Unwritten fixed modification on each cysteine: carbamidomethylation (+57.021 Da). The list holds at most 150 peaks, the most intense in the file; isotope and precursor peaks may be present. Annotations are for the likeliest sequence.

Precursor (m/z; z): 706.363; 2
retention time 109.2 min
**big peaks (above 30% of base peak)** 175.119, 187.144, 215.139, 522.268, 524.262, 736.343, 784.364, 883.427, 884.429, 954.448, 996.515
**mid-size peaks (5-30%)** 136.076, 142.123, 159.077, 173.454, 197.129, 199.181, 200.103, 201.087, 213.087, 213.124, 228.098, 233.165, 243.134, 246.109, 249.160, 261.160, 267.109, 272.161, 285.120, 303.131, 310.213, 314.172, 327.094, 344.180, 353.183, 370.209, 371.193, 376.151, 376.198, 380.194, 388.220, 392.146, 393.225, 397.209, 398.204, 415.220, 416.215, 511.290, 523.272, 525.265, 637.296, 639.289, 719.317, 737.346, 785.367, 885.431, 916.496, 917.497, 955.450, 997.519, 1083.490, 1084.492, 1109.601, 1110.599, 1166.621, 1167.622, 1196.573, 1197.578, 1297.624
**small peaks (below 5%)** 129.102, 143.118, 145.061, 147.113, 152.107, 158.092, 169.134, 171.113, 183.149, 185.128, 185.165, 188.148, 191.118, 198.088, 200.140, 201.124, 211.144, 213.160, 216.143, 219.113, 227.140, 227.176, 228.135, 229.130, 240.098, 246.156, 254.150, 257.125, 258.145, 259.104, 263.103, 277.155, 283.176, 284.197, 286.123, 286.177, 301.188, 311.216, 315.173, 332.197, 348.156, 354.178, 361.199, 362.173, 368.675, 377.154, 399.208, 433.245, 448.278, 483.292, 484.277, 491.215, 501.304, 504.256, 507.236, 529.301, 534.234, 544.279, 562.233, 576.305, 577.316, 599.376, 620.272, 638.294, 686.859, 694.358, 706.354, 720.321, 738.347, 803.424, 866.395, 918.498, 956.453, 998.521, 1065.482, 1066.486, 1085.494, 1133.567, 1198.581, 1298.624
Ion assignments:
y1 +R 175.119
y2 +A 246.156
y3 +F 393.225
y4 +E 522.268
y5 +D 637.296
y6 +F 784.364
y7 +V 883.427
y8 +I 996.515
y9 +L 1109.601
y10 +G 1166.621
b2 +SG 145.061
b3 +T 246.109
b4 +G 303.131
b5 +L 416.215
b6 +I 529.301
y1-17 158.092
y2-17 229.130
y3-17 376.198
y4-18 504.256
y5-17 620.272
b3-18 228.098
b4-18 285.120
b5-18 398.204
b6-18 511.290
a5 388.220
a6 501.304
TGL-18 internal 254.150
TGL internal 272.161
GLI internal 284.197
EFA internal 348.156
VFD internal 362.173
FDE internal 392.146
VFDE internal 491.215
b4-18 isotope 286.123
b5-18 isotope 399.208
y4 isotope 523.272
y5 isotope 638.294
y6 isotope 785.367
y7 isotope 884.429
y7 2nd isotope 885.431
y8 isotope 997.519
y8 2nd isotope 998.521
y9 isotope 1110.599
y10 isotope 1167.622
Shortlist: {"SGTGLIVFDEFAR": "firm"}
Modifications: none | Calculated mass: 1410.7143 Da | Intensity explained: 42% | Backbone bonds with an ion: 11 of 12 | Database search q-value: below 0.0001 | Source protein: MutS domain V protein (mutS3, D5RCR3) | Organism: Fusobacterium nucleatum | Order taken from the database: S1-G2
Probably co-isolated: ITLEAFPDYWR (2+, m/z 705.86): b2 215.139, y2 361.199, y3 524.262, y4 639.289, y5 736.343, y7 954.448, y8 1083.490, y9 1196.573, y10 1297.624

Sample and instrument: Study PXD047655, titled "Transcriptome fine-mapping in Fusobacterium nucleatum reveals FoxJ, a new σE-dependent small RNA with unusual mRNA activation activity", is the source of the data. Species sampled: Fusobacterium nucleatum subsp. nucleatum ATCC 23726. Sample conditions: strain: ATCC 23726; material: cells; genome: NZ_CP028109.1. The peptides result from digestion with trypsin. MS/MS on Orbitrap Fusion, fragmentation by HCD.